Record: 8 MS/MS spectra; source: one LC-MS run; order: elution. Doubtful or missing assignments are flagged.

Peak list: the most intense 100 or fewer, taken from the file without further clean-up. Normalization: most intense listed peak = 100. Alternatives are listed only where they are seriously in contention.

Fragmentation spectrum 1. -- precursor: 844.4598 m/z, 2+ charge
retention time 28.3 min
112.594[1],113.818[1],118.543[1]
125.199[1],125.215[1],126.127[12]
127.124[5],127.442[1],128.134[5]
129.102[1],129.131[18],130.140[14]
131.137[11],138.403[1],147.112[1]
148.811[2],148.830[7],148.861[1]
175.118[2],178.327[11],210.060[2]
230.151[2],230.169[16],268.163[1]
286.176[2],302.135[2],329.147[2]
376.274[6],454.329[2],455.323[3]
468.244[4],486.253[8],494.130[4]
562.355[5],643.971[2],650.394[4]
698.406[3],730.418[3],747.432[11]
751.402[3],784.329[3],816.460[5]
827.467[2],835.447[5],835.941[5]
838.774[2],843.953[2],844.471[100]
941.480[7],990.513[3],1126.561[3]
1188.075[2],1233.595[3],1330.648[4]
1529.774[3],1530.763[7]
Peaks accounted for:
376.274: y1
562.355: y2
747.432: y4
990.513: y7
1233.595: y9
1330.648: y10
455.323: b2
698.406: b4
941.480: b7
1126.561: b9
835.447: p-H2O++
230.169: cleaved tag
126.127: tag reporter
127.124: tag reporter
128.134: tag reporter
129.131: tag reporter
130.140: tag reporter
131.137: tag reporter
835.941: p-H2O++ isotope
Candidate sequences: {"K[TMT6plex]PNEGADGQWK[TMT6plex]": "75%"}

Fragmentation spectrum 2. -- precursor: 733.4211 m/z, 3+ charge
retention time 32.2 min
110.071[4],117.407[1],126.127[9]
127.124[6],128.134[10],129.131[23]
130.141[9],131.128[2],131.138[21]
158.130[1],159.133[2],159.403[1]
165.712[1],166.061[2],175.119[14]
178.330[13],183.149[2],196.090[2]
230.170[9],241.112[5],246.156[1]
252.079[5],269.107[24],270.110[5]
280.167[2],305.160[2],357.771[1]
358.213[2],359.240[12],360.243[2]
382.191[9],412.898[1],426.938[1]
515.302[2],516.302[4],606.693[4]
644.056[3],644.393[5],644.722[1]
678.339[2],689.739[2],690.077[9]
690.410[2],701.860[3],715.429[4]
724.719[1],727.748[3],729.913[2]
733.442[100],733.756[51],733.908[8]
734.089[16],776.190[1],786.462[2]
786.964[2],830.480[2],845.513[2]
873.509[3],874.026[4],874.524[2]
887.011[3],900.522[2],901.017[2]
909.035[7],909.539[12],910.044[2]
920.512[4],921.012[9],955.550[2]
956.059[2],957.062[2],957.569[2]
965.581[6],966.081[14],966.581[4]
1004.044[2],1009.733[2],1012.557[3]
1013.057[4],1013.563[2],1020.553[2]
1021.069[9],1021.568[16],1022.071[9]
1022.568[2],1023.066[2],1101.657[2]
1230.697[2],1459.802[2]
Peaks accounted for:
175.119: y1
246.156: y2
359.240: y3
1101.657: y8
1230.697: y9
873.509: y12++
909.035: y13++
965.581: y14++
644.056: y14+++
689.739: y15+++
269.107: b2
382.191: b3
920.512: b13++
900.522: y13-NH3++
957.062: y14-NH3++
241.112: a2
727.748: p-NH3+++
110.071: H immonium
230.170: cleaved tag
126.127: tag reporter
127.124: tag reporter
128.134: tag reporter
129.131: tag reporter
130.141: tag reporter
131.138: tag reporter
270.110: b2 isotope
360.243: y3 isotope
644.393: y14+++ isotope
644.722: y14+++ 2nd isotope
901.017: y13-NH3++ isotope
909.539: y13++ isotope
910.044: y13++ 2nd isotope
921.012: b13++ isotope
957.569: y14-NH3++ isotope
Candidate sequences: {"MHLAGK[TMT6plex]TEQAK[TMT6plex]ADLAR": "99%"}

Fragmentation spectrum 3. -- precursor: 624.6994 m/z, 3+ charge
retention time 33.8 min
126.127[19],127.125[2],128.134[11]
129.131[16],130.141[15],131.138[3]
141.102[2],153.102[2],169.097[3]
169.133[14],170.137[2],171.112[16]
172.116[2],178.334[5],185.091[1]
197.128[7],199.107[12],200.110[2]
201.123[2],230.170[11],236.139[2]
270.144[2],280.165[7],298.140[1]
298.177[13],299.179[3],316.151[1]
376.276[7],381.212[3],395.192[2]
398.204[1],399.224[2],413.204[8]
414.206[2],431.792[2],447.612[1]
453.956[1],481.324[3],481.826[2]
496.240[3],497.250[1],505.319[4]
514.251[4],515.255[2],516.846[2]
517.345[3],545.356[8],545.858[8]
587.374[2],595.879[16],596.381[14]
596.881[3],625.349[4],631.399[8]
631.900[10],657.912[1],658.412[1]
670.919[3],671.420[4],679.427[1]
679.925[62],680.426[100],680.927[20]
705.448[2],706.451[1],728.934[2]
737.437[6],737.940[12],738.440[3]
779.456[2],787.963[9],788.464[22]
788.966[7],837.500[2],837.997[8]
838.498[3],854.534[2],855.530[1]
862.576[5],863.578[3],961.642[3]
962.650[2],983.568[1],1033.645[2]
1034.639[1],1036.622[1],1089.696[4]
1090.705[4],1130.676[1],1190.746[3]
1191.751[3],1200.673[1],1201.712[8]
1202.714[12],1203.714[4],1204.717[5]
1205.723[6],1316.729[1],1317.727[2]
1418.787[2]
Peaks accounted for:
376.276: y1
505.319: y2
862.576: y3
431.792: y3++
961.642: y4
481.324: y4++
516.846: y5++
1089.696: y6
545.356: y6++
1190.746: y7
595.879: y7++
631.399: y8++
679.925: y9++
737.437: y10++
787.963: y11++
837.500: y12++
199.107: b2
298.177: b3
399.224: b4
514.251: b5
670.919: y9-H2O++
280.165: b3-H2O
381.212: b4-H2O
496.240: b5-H2O
171.112: a2
141.102: internal PA-CO
169.097: internal PA
169.133: internal PV-CO
197.128: internal PV
201.123: internal VT
270.144: internal PAT
298.140: internal VTD-H2O
316.151: internal VTD
398.204: internal PATGA
413.204: internal PVTD
230.170: cleaved tag
126.127: tag reporter
127.125: tag reporter
128.134: tag reporter
129.131: tag reporter
130.141: tag reporter
131.138: tag reporter
170.137: internal PV-CO isotope
172.116: a2 isotope
200.110: b2 isotope
299.179: b3 isotope
414.206: internal PVTD isotope
481.826: y4++ isotope
515.255: b5 isotope
545.858: y6++ isotope
596.381: y7++ isotope
596.881: y7++ 2nd isotope
631.900: y8++ isotope
671.420: y9-H2O++ isotope
680.426: y9++ isotope
680.927: y9++ 2nd isotope
863.578: y3 isotope
962.650: y4 isotope
1090.705: y6 isotope
1191.751: y7 isotope
Candidate sequences: {"TPVTDPATGAVK[TMT6plex]EK[TMT6plex]": "99%"}

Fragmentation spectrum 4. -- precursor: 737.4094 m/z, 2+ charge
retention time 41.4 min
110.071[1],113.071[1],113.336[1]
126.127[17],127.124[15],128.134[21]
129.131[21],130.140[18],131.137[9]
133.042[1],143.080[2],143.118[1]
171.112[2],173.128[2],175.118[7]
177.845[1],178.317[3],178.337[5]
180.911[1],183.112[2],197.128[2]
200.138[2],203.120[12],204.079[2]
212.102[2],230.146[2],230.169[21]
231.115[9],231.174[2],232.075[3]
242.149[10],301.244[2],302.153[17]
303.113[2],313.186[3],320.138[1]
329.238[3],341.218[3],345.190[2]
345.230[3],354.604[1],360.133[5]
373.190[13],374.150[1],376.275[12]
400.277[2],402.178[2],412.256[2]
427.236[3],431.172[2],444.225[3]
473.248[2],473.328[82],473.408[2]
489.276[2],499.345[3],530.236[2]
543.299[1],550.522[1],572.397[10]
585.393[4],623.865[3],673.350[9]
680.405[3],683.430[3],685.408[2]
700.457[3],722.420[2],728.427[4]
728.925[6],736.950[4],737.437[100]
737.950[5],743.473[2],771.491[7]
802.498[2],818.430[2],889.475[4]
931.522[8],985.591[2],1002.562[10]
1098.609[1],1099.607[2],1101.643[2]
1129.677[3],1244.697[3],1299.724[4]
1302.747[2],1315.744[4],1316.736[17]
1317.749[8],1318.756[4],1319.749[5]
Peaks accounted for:
376.275: y1
473.328: y2
572.397: y3
700.457: y4
771.491: y5
931.522: y6
1002.562: y7
231.115: b2
302.153: b3
373.190: b4
543.299: b6
683.430: y4-NH3
203.120: a2
143.080: internal AA
143.118: internal VA-CO
171.112: internal VA
197.128: internal VP
204.079: internal AC[Carbamidomethyl]-CO
232.075: internal AC[Carbamidomethyl]
242.149: internal VAA
303.113: internal AC[Carbamidomethyl]A
313.186: internal AAVA
341.218: internal VAAV
360.133: internal C[Carbamidomethyl]AQ
402.178: internal AVAC[Carbamidomethyl]
431.172: internal AC[Carbamidomethyl]AQ
133.042: C(cam) immonium
230.169: cleaved tag
126.127: tag reporter
127.124: tag reporter
128.134: tag reporter
129.131: tag reporter
130.140: tag reporter
131.137: tag reporter
231.174: cleaved tag isotope
Candidate sequences: {"MVAAVAC[Carbamidomethyl]AQVPK[TMT6plex]": "99%"}

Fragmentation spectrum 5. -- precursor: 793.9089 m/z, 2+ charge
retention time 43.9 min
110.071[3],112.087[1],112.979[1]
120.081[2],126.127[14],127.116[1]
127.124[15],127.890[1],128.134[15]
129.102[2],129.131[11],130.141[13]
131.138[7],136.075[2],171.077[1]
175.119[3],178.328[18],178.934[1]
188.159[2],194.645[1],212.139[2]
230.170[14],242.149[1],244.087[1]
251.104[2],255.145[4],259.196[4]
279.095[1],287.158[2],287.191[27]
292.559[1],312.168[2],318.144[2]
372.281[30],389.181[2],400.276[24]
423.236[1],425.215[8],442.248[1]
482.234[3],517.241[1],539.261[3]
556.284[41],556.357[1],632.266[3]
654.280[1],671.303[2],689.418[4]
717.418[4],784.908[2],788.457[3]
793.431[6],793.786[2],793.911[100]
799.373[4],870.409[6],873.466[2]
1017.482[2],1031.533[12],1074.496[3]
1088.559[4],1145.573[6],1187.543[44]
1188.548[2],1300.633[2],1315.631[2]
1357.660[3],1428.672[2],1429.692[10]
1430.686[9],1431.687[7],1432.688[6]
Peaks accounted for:
175.119: y1
442.248: y4
556.284: y6
671.303: y7
799.373: y9
870.409: y10
1017.482: y11
1074.496: y12
1187.543: y13
1300.633: y14
287.191: b1
400.276: b2
717.418: b5
788.457: b6
1031.533: b9
1088.559: b10
1145.573: b11
1315.631: b13
255.145: y2-NH3
312.168: y3-NH3
425.215: y4-NH3
482.234: y5-NH3
539.261: y6-NH3
654.280: y7-NH3
259.196: a1
372.281: a2
689.418: a5
784.908: p-H2O++
793.911: p++
171.077: internal P[Oxidation]G
318.144: internal P[Oxidation]GF
389.181: internal P[Oxidation]GFA
517.241: internal P[Oxidation]GFAGA
112.087: R-NH3 immonium
120.081: F immonium
230.170: cleaved tag
126.127: tag reporter
127.124: tag reporter
128.134: tag reporter
129.131: tag reporter
130.141: tag reporter
131.138: tag reporter
1188.548: y13 isotope
Candidate sequences: {"[TMT6plex]-GIP[Oxidation]GFAGADGGP[Oxidation]GPR": "75%"}

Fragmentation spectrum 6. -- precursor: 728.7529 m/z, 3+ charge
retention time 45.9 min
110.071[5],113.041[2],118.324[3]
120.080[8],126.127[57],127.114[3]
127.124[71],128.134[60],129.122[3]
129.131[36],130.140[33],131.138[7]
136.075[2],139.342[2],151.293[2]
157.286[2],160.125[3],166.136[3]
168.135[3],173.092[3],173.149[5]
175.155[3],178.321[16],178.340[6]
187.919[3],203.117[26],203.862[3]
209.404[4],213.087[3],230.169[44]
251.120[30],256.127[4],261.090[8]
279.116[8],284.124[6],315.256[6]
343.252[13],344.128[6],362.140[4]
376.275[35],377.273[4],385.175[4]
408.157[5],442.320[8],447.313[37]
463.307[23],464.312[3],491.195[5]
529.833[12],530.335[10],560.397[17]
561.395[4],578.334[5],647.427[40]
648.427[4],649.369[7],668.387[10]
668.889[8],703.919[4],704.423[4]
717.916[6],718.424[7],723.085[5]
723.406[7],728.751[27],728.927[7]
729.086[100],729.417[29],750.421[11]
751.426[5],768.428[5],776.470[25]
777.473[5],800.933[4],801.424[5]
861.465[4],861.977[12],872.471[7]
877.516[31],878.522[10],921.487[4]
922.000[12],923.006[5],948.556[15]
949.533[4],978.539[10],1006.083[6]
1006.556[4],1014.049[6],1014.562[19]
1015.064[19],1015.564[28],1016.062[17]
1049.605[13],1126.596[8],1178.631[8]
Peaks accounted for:
376.275: y1
463.307: y2
578.334: y3
649.369: y4
750.421: y5
1126.596: y8
921.487: y13++
343.252: b1
442.320: b2
529.833: b6++
668.387: b8++
717.916: b9++
861.465: b12++
315.256: a1
723.085: p-NH3+++
728.751: p+++
136.075: Y immonium
230.169: cleaved tag
126.127: tag reporter
127.124: tag reporter
128.134: tag reporter
129.131: tag reporter
130.140: tag reporter
131.138: tag reporter
464.312: y2 isotope
530.335: b6++ isotope
668.889: b8++ isotope
718.424: b9++ isotope
751.426: y5 isotope
Candidate sequences: {"[TMT6plex]-IVSGK[TMT6plex]DYNVTAN[Deamidated]SK[TMT6plex]": "99%"}

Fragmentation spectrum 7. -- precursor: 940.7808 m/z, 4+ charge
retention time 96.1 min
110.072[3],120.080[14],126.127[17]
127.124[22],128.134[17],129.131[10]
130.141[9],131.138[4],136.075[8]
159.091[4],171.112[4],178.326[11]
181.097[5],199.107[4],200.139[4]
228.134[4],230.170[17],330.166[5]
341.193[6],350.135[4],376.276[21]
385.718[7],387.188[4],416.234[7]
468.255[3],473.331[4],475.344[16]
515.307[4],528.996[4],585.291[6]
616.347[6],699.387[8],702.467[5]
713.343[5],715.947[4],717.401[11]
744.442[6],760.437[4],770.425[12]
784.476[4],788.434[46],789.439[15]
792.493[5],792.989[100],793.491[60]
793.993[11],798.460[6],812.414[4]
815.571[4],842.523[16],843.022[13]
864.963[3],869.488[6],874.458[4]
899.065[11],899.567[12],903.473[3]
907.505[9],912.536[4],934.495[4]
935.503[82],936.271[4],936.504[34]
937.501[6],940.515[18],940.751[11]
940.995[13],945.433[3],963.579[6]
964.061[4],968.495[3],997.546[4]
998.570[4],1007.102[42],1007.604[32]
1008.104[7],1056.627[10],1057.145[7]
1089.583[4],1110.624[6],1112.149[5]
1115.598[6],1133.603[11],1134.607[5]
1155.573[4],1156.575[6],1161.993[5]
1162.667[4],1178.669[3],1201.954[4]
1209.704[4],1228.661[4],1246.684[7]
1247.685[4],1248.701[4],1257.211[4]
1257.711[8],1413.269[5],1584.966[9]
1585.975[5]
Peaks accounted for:
376.276: y1
475.344: y2
702.467: y4
715.947: y8++
1584.966: y10
792.989: y10++
528.996: y10+++
842.523: y11++
899.065: y12++
963.579: y13++
1007.102: y14++
1056.627: y15++
1257.211: y19++
416.234: b2
515.307: b3
616.347: b4
717.401: b5
788.434: b6
935.503: b7
1133.603: b9
1246.684: b10
784.476: y10-NH3++
1112.149: y16-NH3++
699.387: b5-H2O
770.425: b6-H2O
1115.598: b9-H2O
1228.661: b10-H2O
760.437: a6
907.505: a7
936.271: p-NH3++++
171.112: internal LG
181.097: internal PT-H2O
199.107: internal PT
200.139: internal QV-CO
228.134: internal QV
330.166: internal SEL
387.188: internal LGTD
585.291: internal PTLGTD
120.080: F immonium
230.170: cleaved tag
126.127: tag reporter
127.124: tag reporter
128.134: tag reporter
129.131: tag reporter
130.141: tag reporter
131.138: tag reporter
789.439: b6 isotope
793.491: y10++ isotope
793.993: y10++ 2nd isotope
843.022: y11++ isotope
899.567: y12++ isotope
936.504: b7 isotope
937.501: b7 2nd isotope
1007.604: y14++ isotope
1008.104: y14++ 2nd isotope
1134.607: b9 isotope
1247.685: b10 isotope
1257.711: y19++ isotope
1585.975: y10 isotope
Candidate sequences: {"[TMT6plex]-ADVTTAFPTLGTDQVSELVPGK[TMT6plex]EELNIVK[TMT6plex] with an M+1 precursor": "99%"}

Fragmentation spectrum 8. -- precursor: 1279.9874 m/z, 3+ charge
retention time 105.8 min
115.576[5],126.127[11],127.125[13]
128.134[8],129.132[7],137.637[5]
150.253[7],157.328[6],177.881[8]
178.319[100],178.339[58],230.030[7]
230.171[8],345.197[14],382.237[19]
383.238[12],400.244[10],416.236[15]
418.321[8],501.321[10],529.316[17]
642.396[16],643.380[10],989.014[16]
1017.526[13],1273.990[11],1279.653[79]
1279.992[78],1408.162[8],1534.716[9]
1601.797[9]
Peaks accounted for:
989.014: y16++
345.197: b1
416.236: b2
529.316: b3
642.396: b4
1017.526: b7
1534.716: y12-NH3
501.321: a3
1273.990: p-NH3+++
1279.653: p+++
230.171: cleaved tag
126.127: tag reporter
127.125: tag reporter
128.134: tag reporter
129.132: tag reporter
1279.992: p+++ isotope
Candidate sequences: {"[TMT6plex]-DAIITC[Carbamidomethyl]NPEEFIVEALQLPNFQQSVQEYRR with an M+1 precursor": "60%"}

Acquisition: Species: Homo sapiens. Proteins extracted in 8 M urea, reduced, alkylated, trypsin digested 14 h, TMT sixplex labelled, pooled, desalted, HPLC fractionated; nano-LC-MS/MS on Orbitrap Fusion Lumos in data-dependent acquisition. Conditions of this sample: material: cultured cells. The digesting enzyme was trypsin. Fragment spectra were generated by HCD and measured on Orbitrap Fusion Lumos.